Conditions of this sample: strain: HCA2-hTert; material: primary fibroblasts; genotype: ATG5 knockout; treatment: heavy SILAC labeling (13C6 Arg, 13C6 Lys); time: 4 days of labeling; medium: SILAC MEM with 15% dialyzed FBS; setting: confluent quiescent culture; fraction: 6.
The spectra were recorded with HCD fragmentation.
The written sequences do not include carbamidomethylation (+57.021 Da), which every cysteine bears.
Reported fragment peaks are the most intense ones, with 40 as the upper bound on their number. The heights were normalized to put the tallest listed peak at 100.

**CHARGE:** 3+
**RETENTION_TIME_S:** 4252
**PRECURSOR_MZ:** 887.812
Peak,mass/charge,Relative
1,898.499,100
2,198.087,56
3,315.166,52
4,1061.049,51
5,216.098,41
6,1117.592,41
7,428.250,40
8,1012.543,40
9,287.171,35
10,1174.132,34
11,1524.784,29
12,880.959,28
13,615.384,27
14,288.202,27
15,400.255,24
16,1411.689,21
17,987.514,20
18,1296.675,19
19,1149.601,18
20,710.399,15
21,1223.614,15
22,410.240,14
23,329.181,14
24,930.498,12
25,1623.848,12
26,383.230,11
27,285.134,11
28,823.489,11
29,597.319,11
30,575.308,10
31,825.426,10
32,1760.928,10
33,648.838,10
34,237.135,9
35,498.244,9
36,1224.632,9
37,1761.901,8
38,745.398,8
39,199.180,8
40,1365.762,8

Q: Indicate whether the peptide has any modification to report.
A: Modifications to report: none.

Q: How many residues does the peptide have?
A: Its length is 24 residues.

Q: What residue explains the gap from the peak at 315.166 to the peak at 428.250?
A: The spacing comes out at 113.084. That corresponds to leucine or isoleucine (L/I), residue mass 113.084.

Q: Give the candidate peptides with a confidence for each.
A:
  GSAVLIFNVHVIDFHNPADVVEIR (99%)

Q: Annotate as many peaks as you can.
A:
288.202  y2
615.384  y5
898.499  y8
1012.543  y9
1149.601  y10
575.308  y10²⁺
1296.675  y11
648.838  y11²⁺
1411.689  y12
1524.784  y13
1623.848  y14
1760.928  y15
880.959  y15²⁺
930.498  y16²⁺
987.514  y17²⁺
1061.049  y18²⁺
1117.592  y19²⁺
1174.132  y20²⁺
216.098  b3
315.166  b4
428.250  b5
1365.762  b13
198.087  b3-H2O
410.240  b5-H2O
287.171  a4
400.255  a5
237.135  int VH
285.134  int FH
498.244  int FNVH

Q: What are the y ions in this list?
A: y2, y5, y8, y9, y10, y11, y12, y13, y14, y15, y16, y17, y18, y19 and y20.